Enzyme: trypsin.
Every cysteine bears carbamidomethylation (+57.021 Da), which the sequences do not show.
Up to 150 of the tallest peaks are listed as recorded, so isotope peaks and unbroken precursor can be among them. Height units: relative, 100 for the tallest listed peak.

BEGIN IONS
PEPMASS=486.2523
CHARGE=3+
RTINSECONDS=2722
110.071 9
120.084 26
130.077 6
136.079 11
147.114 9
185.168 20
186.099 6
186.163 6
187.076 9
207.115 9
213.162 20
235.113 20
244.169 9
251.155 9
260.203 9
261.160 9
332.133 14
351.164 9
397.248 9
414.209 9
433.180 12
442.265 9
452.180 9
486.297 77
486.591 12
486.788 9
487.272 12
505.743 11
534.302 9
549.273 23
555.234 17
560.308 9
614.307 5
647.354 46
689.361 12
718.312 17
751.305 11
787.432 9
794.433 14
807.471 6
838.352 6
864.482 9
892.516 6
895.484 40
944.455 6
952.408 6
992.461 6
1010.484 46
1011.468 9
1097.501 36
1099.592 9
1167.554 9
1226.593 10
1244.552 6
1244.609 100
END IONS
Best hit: VIFSDTFSYHLK
Chance of being right: 99%
Modified residues: none | Mass error: -3.3 ppm | Backbone bonds with an ion: 10 of 11 | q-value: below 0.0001 | Observed mass: 1455.735 Da | Residues the ladder does not order: V1-I2
Peak annotations:
m/z 110.071: imm(H)
m/z 120.084: imm(F)
m/z 136.079: imm(Y)
m/z 147.114: y1
m/z 185.168: a2
m/z 207.115: internal FS-CO
m/z 213.162: b2
m/z 235.113: internal FS
m/z 251.155: internal HL
m/z 260.203: y2
m/z 261.160: internal IF
m/z 397.248: y3
m/z 505.743: y8^2
m/z 549.273: y9^2
m/z 560.308: y4
m/z 614.307: y10-NH3^2
m/z 647.354: y5
m/z 794.433: y6
m/z 895.484: y7
m/z 992.461: y8-H2O
m/z 1010.484: y8
m/z 1097.501: y9
m/z 1226.593: y10-H2O
m/z 1244.609: y10